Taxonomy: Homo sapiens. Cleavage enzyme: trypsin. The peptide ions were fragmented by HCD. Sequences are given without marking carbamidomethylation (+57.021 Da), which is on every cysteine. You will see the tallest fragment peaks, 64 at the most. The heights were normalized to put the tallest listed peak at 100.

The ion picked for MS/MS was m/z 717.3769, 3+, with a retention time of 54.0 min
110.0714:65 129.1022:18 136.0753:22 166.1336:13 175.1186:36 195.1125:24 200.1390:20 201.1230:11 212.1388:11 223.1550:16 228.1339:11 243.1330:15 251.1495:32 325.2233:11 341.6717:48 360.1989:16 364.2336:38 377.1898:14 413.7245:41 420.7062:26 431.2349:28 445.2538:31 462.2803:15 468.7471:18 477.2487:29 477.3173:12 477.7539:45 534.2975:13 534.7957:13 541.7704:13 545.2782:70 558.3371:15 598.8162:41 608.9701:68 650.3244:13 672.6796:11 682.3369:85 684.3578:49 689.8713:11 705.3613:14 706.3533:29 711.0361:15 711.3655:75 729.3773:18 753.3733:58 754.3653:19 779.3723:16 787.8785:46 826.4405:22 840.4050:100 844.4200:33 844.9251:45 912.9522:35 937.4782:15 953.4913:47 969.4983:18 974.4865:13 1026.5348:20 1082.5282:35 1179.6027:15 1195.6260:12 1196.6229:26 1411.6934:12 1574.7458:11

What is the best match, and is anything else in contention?
(ac)-GLIHLYSELELSAHNAANR - 0.90

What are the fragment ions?
110.07 → immonium H
136.08 → immonium Y
175.12 → y1
195.11 → b2-H2O
201.12 → internal LS
223.16 → internal IH-CO
243.13 → internal EL
251.15 → internal IH
341.67 → y6²⁺
360.20 → y3
364.23 → internal LIH
377.19 → y7²⁺
413.72 → b7²⁺
420.71 → y8²⁺
431.23 → y4
445.25 → b4-H2O
477.25 → y9²⁺
477.32 → internal LIHL
534.80 → b9²⁺
541.77 → y10²⁺
545.28 → y5
558.34 → b5-H2O
608.97 → y16³⁺
682.34 → y6
684.36 → y18³⁺
706.35 → y13²⁺
711.37 → prec-H2O³⁺
753.37 → y7
779.37 → y14-NH3²⁺
787.88 → y14²⁺
826.44 → b7
840.41 → y8
844.42 → y15²⁺
844.93 → y15²⁺ M+1
912.95 → y16²⁺
937.48 → b8-H2O
953.49 → y9
969.50 → y17²⁺
1082.53 → y10
1179.60 → b10-H2O
1195.63 → y11
1411.69 → y13
1574.75 → y14